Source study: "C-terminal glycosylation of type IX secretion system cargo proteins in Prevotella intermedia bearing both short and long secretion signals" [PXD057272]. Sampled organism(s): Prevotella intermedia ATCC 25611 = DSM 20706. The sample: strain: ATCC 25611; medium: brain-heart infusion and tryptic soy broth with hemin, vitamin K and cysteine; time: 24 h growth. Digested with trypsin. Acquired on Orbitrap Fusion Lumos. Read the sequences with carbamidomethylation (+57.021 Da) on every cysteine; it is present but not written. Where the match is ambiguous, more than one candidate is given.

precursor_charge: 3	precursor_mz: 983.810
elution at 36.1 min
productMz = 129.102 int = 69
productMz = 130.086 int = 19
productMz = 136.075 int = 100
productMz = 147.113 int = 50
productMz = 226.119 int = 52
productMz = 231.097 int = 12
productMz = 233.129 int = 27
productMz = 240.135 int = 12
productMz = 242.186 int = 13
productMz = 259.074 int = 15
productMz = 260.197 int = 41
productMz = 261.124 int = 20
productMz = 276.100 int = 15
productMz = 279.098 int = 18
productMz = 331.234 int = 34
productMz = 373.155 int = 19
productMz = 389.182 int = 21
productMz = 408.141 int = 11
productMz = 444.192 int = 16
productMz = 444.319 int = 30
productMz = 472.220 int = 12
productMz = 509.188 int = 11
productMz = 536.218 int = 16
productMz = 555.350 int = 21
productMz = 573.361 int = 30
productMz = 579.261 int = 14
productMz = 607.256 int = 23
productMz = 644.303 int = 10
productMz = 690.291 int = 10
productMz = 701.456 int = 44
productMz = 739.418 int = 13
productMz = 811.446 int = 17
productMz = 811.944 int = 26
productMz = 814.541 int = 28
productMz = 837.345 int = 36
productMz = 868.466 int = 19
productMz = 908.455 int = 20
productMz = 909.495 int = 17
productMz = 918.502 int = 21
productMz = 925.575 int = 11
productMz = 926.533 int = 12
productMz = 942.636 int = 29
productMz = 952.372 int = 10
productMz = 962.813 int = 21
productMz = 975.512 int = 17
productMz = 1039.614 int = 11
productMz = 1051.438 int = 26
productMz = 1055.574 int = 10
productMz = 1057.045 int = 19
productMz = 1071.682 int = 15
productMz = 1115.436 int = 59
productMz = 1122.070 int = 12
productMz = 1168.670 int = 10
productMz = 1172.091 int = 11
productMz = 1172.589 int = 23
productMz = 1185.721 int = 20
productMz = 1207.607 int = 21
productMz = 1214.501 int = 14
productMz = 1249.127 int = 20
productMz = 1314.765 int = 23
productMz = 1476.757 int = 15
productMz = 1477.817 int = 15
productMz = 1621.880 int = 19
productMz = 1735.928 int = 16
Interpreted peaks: 147.113 y1 +K, 260.197 y2 +L, 331.234 y3 +A, 444.319 y4 +L, 573.361 y5 +E, 701.456 y6 +K, 814.541 y7 +I, 942.636 y8 +K, 1071.682 y9 +E, 1185.721 y10 +N, 1314.765 y11 +E, 1477.817 y12 +Y, 739.418 y12(2+), 1621.880 y14 +GS, 811.446 y14(2+), 1735.928 y15 +N, 868.466 y15(2+), 975.512 y17(2+) +DV, 1057.045 y18(2+) +Y, 1172.091 y20(2+) +TE, 1207.607 y21(2+) +A, 261.124 b2 +YP, 389.182 b3 +Q, 536.218 b4 +M(+15.99), 607.256 b5 +A, 837.345 b7 +TE, 1115.436 b9 +YD, 1214.501 b10 +V, 129.102 y1-H2O, 130.086 y1-NH3, 242.186 y2-H2O, 555.350 y5-H2O, 909.495 y16-NH3(2+), 472.220 b4-CH4SO, 644.303 b6-CH4SO, 690.291 b6-H2O, 1051.438 b9-CH4SO, 233.129 a2, 579.261 a5, 226.119 internal PQ, 231.097 internal TE, 276.100 internal QM(+15.99), 279.098 internal YD, 373.155 internal PQM(+15.99), 408.141 internal EYD, 444.192 internal PQM(+15.99)A, 509.188 internal TEYD, 136.075 imm. Y, 811.944 y14(2+)+i, 1172.589 y20(2+)+i
Call: YPQM(+15.99)ATEYDVNGSYENEKIKELALK (99%)
Modified residues: oxidation on M4; Elemental formula: C130H201N31O45S; Precursor neutral mass: 2948.408 Da; Order not fixed by the main ion series: Y1-P2, T6-E7, G12-S13